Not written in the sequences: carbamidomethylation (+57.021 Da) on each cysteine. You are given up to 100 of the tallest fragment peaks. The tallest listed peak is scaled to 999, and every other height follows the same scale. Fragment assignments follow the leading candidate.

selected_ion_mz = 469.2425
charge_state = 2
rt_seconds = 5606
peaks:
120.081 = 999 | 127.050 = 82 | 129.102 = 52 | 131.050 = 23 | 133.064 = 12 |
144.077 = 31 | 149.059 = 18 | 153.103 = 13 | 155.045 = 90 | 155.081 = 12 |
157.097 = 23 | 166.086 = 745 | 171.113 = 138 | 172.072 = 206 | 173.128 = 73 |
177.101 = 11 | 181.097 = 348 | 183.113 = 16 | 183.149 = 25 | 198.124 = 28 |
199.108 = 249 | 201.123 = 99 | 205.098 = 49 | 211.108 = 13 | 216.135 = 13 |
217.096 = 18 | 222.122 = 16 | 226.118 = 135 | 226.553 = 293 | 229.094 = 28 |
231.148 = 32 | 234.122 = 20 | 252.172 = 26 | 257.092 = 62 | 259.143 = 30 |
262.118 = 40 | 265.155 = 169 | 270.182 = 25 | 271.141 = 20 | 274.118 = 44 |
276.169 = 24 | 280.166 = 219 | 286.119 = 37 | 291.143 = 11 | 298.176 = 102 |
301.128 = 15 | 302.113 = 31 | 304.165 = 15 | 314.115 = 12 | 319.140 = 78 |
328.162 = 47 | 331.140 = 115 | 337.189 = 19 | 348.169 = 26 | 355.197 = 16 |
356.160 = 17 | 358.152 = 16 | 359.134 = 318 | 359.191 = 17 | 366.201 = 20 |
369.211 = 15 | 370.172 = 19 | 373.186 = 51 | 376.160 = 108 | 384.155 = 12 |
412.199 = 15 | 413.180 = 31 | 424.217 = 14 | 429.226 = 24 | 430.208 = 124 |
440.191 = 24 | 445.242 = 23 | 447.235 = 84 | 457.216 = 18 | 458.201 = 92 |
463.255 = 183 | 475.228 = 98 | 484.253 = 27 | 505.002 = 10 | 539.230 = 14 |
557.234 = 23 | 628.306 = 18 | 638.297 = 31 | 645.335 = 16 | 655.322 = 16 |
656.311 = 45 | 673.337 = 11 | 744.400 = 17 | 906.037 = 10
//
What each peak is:
120.081  imm F
166.086  y1
181.097  int PT-H2O
359.134  b4-NH3
199.108  int PT
280.166  int VPT-H2O
172.072  b2
463.255  y4
265.155  y2
171.113  int PT-CO
376.160  b4
298.176  int VPT
201.123  int TV
475.228  b5
458.201  b5-NH3
155.045  b2-NH3
447.235  a5
319.140  b3
173.128  int TV-CO
129.102  int GV-CO
205.098  int FG
262.118  int NF
302.113  b3-NH3
144.077  a2
348.169  a4
157.097  int GV
445.242  y4-H2O
366.201  y3
234.122  int NF-CO
457.216  b5-H2O
355.197  int GVPT
655.322  b7-H2O
183.113  int TV-H2O
358.152  b4-H2O
304.165  int FGV
301.128  b3-H2O
291.143  a3
177.101  int FG-CO
Top hit: GNFGVPTVF - 0.99
Modified residues: none | Chemical formula: C45H64N10O12 | Precursor mass error: -0.1 ppm | Precursor neutral mass: 936.470 Da | Specificity: one end was not made by the enzyme

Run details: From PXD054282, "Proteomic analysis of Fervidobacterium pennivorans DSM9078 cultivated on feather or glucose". In terms of species, the sample is from Fervidobacterium pennivorans DSM 9078. Recorded for this sample: strain: DSM 9078; genome: CP003260. Proteolysis was carried out with trypsin. Data were collected on Orbitrap Exploris 480.